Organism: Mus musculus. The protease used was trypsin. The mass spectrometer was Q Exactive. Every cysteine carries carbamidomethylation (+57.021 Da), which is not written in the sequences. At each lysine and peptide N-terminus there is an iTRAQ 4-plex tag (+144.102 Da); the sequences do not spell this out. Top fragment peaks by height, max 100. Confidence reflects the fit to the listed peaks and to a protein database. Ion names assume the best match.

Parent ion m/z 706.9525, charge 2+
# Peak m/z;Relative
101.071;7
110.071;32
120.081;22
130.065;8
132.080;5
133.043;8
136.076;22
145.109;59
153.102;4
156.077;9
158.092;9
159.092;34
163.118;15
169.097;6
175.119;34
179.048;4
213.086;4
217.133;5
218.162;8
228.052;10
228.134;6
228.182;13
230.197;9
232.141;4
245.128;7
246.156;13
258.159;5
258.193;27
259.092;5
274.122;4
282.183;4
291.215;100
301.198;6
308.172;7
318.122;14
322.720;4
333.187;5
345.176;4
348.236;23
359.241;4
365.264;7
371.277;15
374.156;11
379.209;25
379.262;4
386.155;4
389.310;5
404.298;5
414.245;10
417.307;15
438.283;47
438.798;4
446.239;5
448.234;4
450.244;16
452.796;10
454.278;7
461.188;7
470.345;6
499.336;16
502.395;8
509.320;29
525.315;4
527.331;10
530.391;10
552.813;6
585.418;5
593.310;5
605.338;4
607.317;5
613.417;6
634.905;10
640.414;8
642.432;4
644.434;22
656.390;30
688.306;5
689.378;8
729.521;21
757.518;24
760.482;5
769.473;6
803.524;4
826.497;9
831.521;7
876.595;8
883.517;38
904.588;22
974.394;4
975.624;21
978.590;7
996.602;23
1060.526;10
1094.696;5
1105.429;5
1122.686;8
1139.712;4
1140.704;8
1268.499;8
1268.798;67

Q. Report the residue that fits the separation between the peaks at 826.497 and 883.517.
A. The interval measures 57.020 and matches glycine (G), residue mass 57.021.

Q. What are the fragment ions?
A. y1 +K at 291.215, y2 +F at 438.283, y3 +A at 509.320, y4 +F at 656.390, y5 +I at 769.473, y6 +G at 826.497, y7 +G at 883.517, y8 +I at 996.602, b1 +K at 417.307, b2 +I at 530.391, b4 +GG at 644.434, b4^2 at 322.720, b5 +I at 757.518, b5^2 at 379.262, b6 +F at 904.588, b6^2 at 452.796, b7 +A at 975.624, b8 +F at 1122.686, a1 at 389.310, a2 at 502.395, a5 at 729.521, a6 at 876.595, a8 at 1094.696, int. IGG at 228.134, immonium F at 120.081, whole tag at 145.109

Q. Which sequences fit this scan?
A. KIGGIFAFK - almost certain, 99%

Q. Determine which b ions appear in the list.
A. b1, b2, b4, b5, b6, b7 and b8.

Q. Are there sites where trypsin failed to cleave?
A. It contains 1, located after K1.